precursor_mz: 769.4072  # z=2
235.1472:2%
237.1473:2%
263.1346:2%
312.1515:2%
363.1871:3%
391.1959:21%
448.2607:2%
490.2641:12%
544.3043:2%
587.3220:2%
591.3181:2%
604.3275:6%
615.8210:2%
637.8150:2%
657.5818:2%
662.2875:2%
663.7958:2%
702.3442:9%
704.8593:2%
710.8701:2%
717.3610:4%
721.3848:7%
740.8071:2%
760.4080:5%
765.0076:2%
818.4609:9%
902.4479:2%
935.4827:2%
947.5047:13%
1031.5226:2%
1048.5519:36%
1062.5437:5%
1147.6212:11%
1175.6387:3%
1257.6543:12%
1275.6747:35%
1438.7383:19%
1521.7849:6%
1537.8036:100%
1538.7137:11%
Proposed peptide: VYQVTEK[hydroxyisobutyryl]QISEK, good, 90%
PTMs: hydroxyisobutyrylation on K7; Explained intensity: 84%; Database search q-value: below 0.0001; Protein: Transport and Golgi organization protein 1 homolog (Mia3, Q8BI84); Species: Mus musculus; Observed mass: 1536.800 Da; Order not shown by the fragments: S10-K12
Labelled peaks: 363.1871 y3 | 604.3275 y5 | 818.4609 y6 | 947.5047 y7 | 1048.5519 y8 | 1147.6212 y9 | 1275.6747 y10 | 1438.7383 y11 | 263.1346 b2 | 391.1959 b3 | 490.2641 b4 | 591.3181 b5 | 1062.5437 b8 | 1175.6387 b9 | 1031.5226 y8-17 | 1257.6543 y10-18 | 710.8701 y11-18^2+ | 702.3442 b6-18 | 235.1472 a2 | 760.4080 parent-18^2+ | 1537.8036 parent

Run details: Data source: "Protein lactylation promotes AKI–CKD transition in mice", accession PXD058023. The biological source of the sample is Mus musculus. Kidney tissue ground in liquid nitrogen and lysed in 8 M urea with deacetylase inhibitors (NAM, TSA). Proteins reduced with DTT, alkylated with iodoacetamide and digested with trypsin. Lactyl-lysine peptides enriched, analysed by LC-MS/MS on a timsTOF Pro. The digesting enzyme was trypsin. The instrument was timsTOF Pro. Charge deconvolution was applied to those fragments whose charge was readable.